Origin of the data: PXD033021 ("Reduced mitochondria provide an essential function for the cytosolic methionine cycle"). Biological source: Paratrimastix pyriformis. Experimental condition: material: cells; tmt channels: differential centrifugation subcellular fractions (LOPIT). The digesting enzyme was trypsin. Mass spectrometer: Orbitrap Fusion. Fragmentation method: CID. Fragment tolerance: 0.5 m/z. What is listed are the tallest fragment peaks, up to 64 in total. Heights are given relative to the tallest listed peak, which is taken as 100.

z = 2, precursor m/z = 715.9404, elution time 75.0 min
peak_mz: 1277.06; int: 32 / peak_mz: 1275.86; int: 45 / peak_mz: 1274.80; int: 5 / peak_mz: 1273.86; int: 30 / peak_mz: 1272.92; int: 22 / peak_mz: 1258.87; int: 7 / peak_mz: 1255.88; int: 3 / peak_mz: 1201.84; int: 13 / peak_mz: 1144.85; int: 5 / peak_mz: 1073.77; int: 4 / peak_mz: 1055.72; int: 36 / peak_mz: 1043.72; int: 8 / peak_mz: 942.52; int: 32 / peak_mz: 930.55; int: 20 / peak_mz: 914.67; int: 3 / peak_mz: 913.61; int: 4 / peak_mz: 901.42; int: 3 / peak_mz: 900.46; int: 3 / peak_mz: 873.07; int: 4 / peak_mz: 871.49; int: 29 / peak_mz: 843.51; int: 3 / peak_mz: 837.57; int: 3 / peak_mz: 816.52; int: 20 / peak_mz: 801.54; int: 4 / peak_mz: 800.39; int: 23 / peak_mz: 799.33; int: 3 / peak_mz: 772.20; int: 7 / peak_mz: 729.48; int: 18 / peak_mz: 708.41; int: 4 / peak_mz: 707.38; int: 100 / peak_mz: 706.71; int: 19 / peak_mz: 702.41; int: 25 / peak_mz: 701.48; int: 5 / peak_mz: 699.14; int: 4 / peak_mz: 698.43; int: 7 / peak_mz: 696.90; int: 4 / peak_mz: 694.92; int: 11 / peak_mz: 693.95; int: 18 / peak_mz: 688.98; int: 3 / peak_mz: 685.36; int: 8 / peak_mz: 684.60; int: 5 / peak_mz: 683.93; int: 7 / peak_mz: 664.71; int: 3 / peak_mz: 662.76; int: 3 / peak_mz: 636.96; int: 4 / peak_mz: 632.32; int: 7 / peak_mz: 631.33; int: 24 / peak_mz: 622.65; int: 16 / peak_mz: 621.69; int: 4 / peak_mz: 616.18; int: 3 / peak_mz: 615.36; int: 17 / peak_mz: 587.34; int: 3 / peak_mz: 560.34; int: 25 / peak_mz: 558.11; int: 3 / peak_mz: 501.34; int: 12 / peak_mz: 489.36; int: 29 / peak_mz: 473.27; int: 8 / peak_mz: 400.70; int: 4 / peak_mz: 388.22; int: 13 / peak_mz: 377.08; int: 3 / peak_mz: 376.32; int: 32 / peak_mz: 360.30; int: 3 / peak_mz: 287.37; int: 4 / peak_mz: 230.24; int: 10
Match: [TMT6plex]-GTLNNAAALK[TMT6plex]
Match probability: 99%
Monoisotopic mass: 1429.8659 Da
Error: +0.3 ppm
Intensity explained: 51%
Bonds covered: 8 of 9
From protein: serine--tRNA ligase (PAPYR_8621, A0ABQ8UAB9)
Position in protein: 357-366
Taxon: Paratrimastix pyriformis
Neutral mass: 1429.866 Da
Specificity: one end was not made by the enzyme
Order not shown by the fragments: G1-T2
Peak labels:
  376.32 y1
  489.36 y2
  560.34 y3
  631.33 y4
  702.41 y5
  816.52 y6
  930.55 y7
  1043.72 y8
  388.22 b2
  501.34 b3
  615.36 b4
  729.48 b5
  800.39 b6
  871.49 b7
  942.52 b8
  1055.72 b9
  685.36 y5-NH3
  913.61 y7-NH3
  360.30 a2
  473.27 a3
  587.34 a4
  701.48 a5
  843.51 a7
  706.71 p-H2O^2
  616.18 b4+i
  632.32 y4+i
  801.54 b6+i